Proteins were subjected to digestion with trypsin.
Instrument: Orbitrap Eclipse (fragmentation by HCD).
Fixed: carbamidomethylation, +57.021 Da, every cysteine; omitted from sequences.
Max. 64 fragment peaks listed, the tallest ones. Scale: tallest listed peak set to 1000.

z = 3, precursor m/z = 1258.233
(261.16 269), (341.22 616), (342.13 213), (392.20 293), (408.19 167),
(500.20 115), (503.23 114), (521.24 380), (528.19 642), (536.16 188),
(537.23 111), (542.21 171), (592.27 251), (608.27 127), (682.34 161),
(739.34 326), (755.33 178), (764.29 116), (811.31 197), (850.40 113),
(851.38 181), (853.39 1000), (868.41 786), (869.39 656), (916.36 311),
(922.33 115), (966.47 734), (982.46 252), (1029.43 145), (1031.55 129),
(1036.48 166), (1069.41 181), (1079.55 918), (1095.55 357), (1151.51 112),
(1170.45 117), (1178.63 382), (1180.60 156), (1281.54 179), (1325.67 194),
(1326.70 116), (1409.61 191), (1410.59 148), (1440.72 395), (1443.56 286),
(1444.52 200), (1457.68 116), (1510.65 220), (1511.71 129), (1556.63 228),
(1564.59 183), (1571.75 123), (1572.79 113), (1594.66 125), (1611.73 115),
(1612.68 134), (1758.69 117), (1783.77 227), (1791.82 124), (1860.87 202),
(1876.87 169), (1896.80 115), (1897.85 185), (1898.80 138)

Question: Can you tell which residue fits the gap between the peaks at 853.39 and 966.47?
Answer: Taking the difference yields 113.08, in agreement with leucine or isoleucine (L/I), residue mass 113.08.

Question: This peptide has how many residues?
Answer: 34 residues.

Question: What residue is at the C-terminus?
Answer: Lysine, i.e. K.

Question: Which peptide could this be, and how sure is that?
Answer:
- NILPDEGEPADEETTGDISDSM[+15.9949]DFVLLNFAEMNK (90%)

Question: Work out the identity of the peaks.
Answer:
ion	m/z
y2	261.16
b3	341.22
internal PDE	342.13
y3	392.20
y4-H2O	503.23
y4	521.24
internal PDEGE	528.19
internal PADEE	542.21
y5	592.27
b6	682.34
y6	739.34
b8-H2O	850.40
b8-NH3	851.38
y7	853.39
b8	868.41
y8	966.47
b10	1036.48
y9	1079.55
b11	1151.51
y10	1178.63
y11	1325.67
b13	1409.61
y12	1440.72
b14	1510.65
b15-NH3	1594.66
b15	1611.73
b17	1783.77
y16	1876.87
b18	1896.80

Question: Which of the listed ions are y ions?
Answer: y2, y3, y4, y5, y6, y7, y8, y9, y10, y11, y12 and y16.

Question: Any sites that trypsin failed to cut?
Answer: None were missed.

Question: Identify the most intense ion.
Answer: Assignment for m/z 853.39: y7, i.e. the last 7 residues (NFAEMNK), charge 1+.

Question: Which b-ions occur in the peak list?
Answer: b3, b6, b8, b10, b11, b13, b14, b15, b17 and b18.